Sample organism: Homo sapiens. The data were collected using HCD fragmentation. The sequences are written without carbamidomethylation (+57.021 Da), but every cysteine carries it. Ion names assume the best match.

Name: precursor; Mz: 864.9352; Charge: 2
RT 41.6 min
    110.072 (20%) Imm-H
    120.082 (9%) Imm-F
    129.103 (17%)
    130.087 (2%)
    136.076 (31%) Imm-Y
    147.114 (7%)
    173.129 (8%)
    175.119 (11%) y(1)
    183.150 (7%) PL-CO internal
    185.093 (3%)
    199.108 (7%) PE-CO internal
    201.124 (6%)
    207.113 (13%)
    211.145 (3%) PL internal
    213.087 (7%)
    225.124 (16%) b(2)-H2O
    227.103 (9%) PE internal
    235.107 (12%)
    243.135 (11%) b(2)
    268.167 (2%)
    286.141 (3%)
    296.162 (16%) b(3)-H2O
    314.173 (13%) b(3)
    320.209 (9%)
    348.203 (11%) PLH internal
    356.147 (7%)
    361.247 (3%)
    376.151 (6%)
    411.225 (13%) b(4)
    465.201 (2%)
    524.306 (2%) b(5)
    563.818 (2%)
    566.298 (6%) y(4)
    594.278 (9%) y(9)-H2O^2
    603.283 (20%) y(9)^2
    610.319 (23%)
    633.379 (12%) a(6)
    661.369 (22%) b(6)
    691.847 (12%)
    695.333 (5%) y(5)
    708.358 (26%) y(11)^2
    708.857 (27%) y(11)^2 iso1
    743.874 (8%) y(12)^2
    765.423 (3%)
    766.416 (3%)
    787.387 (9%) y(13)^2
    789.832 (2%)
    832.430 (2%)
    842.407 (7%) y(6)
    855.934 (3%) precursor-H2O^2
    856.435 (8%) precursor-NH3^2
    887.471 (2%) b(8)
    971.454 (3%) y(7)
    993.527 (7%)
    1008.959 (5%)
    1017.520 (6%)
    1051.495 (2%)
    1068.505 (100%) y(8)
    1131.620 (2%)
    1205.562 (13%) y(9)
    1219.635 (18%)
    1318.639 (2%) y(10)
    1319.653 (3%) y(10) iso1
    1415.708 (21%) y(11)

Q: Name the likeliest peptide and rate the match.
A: [Acetyl]-LSAPLHPEFEEVYR [confident]

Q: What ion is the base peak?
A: You are looking at y(8) at m/z 1068.505, which corresponds to the last 8 residues (PEFEEVYR), charge 1+.

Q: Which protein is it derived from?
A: Coiled-coil domain-containing protein 92 (CCDC92, Q53HC0), residues 210 to 223.

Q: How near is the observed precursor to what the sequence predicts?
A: Theoretical m/z = 864.9332, thus error = +2.3 ppm.

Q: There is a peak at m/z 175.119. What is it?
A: m/z 175.119 is assigned as y(1), that is, the last residue (R), charge 1+.